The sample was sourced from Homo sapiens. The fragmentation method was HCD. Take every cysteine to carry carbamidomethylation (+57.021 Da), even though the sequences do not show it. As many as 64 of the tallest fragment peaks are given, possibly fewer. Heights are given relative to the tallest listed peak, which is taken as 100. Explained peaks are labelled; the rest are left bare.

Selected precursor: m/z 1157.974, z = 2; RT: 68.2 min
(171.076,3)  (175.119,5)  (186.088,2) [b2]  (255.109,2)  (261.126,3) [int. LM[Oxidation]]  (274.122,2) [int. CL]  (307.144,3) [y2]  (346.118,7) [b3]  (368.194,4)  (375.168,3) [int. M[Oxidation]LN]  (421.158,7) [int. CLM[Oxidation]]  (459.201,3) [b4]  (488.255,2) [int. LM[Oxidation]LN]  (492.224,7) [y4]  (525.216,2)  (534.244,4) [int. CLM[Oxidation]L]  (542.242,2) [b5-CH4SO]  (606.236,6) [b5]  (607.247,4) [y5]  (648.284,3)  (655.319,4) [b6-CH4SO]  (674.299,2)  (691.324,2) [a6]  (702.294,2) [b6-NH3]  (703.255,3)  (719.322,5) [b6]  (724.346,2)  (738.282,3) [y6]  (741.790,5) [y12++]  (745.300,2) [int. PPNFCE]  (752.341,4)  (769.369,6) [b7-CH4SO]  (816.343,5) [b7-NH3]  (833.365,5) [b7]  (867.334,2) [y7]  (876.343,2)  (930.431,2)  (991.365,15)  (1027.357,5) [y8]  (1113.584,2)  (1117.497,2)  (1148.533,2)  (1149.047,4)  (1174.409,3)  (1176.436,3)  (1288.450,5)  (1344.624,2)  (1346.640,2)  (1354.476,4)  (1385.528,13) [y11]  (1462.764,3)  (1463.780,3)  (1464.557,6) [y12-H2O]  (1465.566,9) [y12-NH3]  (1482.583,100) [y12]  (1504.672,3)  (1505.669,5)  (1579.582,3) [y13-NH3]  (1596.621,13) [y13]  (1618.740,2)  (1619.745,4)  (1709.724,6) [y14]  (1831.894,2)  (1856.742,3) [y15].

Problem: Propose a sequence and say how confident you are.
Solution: GQCLM[Oxidation]LNPPNFCEMDGQCK
Est. probability: 0.99
Alternative assignments: none close

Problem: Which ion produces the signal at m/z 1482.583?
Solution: The ion observed at m/z 1482.583 is y12. It represents the last 12 residues (PPNFCEMDGQCK), charge 1+.

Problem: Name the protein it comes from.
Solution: Antileukoproteinase (SLPI, P03973), residues 94 to 112.

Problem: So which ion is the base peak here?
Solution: The peak at m/z 1482.583 is assigned to y12, which represents the last 12 residues (PPNFCEMDGQCK), charge 1+.